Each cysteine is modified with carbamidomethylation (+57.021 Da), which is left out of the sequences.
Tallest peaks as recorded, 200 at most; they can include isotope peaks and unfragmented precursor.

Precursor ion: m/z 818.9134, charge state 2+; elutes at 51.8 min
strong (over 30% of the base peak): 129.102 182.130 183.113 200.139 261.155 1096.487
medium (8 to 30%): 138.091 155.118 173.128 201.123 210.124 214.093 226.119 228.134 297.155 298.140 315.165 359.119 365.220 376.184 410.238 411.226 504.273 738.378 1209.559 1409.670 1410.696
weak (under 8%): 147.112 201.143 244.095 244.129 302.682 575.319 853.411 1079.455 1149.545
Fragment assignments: 147.112 (y1), 261.155 (y2), 376.184 (y3), 504.273 (y4), 575.319 (y5), 738.378 (y6), 853.411 (y7), 1096.487 (y9), 1209.559 (y10), 1409.670 (y12), 228.134 (b2), 315.165 (b3), 129.102 (y1-H2O), 244.129 (y2-NH3), 1079.455 (y9-NH3), 210.124 (b2-H2O), 297.155 (b3-H2O), 298.140 (b3-NH3), 410.238 (b4-H2O), 411.226 (b4-NH3), 200.139 (a2), 173.128 (int(SL-CO)), 183.113 (int(SL-H2O)), 201.123 (int(SL)), 359.119 (int(DQD)), 201.143 (a2 M+1)
Suggested sequence: QVSLLDQDYAKDNK
Estimated confidence: 0.99
PTMs: none
Molecular formula: C70H113N19O26
Theoretical neutral mass: 1635.8104 Da
Error: +1.1 ppm
Share of listed intensity explained: 83%
Bond coverage: 11 of 13
Source protein: Elongation factor Ts (tsf, A0A4Y3QPW3)
Protein positions: 238-251

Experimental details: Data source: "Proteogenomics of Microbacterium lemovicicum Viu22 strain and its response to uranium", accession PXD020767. The sample originates from Microbacterium sp. LEw-1055. Proteins separated by SDS-PAGE, bands sliced and digested with trypsin; peptides analysed by nanoLC-MS/MS on a Q Exactive HF with a 180-min gradient. The sample: strain: Viu22. Proteins were proteolysed with trypsin. What were the spectra measured on? Q Exactive HF.